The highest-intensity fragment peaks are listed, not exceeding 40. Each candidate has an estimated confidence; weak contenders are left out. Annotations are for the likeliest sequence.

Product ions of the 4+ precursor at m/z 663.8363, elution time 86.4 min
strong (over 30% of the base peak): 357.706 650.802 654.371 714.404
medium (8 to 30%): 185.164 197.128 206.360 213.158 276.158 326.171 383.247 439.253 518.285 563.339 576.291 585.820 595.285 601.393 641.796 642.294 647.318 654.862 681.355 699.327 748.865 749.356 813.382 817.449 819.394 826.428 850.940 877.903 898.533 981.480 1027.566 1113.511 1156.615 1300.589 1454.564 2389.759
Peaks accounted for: 276.158 y2 +EK | 518.285 y4 +LE | 714.404 y6 +PV | 357.706 y6(2+) | 898.533 y8 +AL | 1027.566 y9 +E | 1156.615 y10 +E | 1300.589 b10 | 650.802 b10(2+) | 699.327 b11(2+) +P | 748.865 b12(2+) +V | 813.382 b13(2+) +E | 877.903 b14(2+) +E | 641.796 b10-H2O(2+) | 642.294 b10-NH3(2+) | 185.164 internal VL-CO | 197.128 internal PV | 213.158 internal VL | 326.171 internal PVE | 439.253 internal PVLE
Best candidate: EKVWAHYEEQPVEEALPVLEEK
Estimated confidence: 0.90
Next best: -
Modifications: none; Chemical formula: C121H182N28O39; Monoisotopic mass: 2651.3119 Da; Precursor error: +1.6 ppm; Intensity explained: 64%; Cleavages seen: 8 of 21; Measured neutral mass: 2651.316 Da

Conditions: The biological source of the sample is Cricetulus griseus. Conditions of this sample: strain: CHO-K1 (monoclonal antibody producing); material: cells; medium: SFM-II; treatment: 37 °C (no shift). Digestion protease: trypsin. Mass spectrometer: Orbitrap Eclipse. Fragmentation method: HCD.